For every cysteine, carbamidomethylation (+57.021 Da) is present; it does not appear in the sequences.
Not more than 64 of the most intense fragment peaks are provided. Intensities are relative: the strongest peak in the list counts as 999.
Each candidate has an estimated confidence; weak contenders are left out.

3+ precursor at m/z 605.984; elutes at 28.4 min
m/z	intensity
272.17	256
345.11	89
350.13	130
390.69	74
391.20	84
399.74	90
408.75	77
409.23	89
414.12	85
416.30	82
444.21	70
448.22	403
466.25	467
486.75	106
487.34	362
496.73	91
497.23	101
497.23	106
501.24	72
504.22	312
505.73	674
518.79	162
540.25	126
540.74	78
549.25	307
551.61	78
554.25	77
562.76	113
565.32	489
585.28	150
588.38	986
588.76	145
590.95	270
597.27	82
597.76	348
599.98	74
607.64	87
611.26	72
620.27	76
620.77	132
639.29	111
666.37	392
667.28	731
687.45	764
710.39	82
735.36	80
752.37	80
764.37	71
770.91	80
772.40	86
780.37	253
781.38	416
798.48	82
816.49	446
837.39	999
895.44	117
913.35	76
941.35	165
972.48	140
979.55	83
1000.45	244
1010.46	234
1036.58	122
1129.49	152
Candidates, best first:
1. RMSEYLGYEVTALKR - very high, 99%
Monoisotopic mass: 1814.9349 Da
Cleavages seen: 9 of 14
Order not shown by the fragments: R1-E4, L13-R15
Fragment ions:
272.17	256	?
345.11	89	?
350.13	130	int(GYE)
390.69	74	b6(2+)
391.20	84	?
399.74	90	y7-H2O(2+)
408.75	77	y7(2+)
409.23	89	?
414.12	85	?
416.30	82	y3
444.21	70	?
448.22	403	?
466.25	467	?
486.75	106	?
487.34	362	y4
496.73	91	?
497.23	101	?
497.23	106	int(YLGY)
501.24	72	?
504.22	312	b4
505.73	674	?
518.79	162	y9(2+)
540.25	126	?
540.74	78	?
549.25	307	?
551.61	78	?
554.25	77	?
562.76	113	?
565.32	489	?
585.28	150	?
588.38	986	y5
588.76	145	?
590.95	270	?
597.27	82	?
597.76	348	?
599.98	74	prec-H2O(3+)
607.64	87	?
611.26	72	?
620.27	76	?
620.77	132	?
639.29	111	a5
666.37	392	?
667.28	731	b5
687.45	764	y6
710.39	82	?
735.36	80	?
752.37	80	a6
764.37	71	?
770.91	80	?
772.40	86	?
780.37	253	b6
781.38	416	?
798.48	82	y7-H2O
816.49	446	y7
837.39	999	b7
895.44	117	?
913.35	76	?
941.35	165	?
972.48	140	?
979.55	83	y8
1000.45	244	b8
1010.46	234	?
1036.58	122	y9
1129.49	152	b9

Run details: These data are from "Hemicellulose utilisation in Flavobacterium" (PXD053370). The biological material was derived from Flavobacterium sp. F52. Sample details: strain: DSM2064 (UW101); material: whole cells; medium: minimal A medium with glucose. Proteolysis: trypsin. MS instrument: Orbitrap Fusion.